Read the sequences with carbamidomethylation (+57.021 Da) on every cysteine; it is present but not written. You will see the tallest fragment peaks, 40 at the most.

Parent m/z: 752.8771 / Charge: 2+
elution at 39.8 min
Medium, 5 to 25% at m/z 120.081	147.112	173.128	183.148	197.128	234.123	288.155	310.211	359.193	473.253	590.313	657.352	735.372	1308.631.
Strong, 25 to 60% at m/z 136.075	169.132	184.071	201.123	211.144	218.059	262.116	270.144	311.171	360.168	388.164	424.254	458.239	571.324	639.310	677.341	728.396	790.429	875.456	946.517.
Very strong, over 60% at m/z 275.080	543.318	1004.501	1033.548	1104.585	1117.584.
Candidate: GCGIIEFANPDLAK
P(correct): 0.99
Monoisotopic mass: 1503.7392 Da
Bond coverage: 8 of 13
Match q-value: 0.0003
Precursor neutral mass: 1503.740 Da
Peaks accounted for: 147.11: y1, 657.35: y6, 728.40: y7, 875.46: y8, 1004.50: y9, 1117.58: y10, 218.06: b2, 275.08: b3, 388.16: b4, 201.12: y2-NH3, 360.17: a4, 120.08: Imm-F
Probably co-isolated: LSSLASGVISSIQDK (2+), giving 288.16: b3, 590.31: y5, 677.34: y6, 790.43: y7, 946.52: y9, 1033.55: y10, 1104.59: y11

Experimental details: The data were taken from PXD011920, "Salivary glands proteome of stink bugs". Experimental condition: material: salivary glands (mature females); extract: soluble protein, trypsin digest. Digestion enzyme: trypsin. Run on Q Exactive Plus.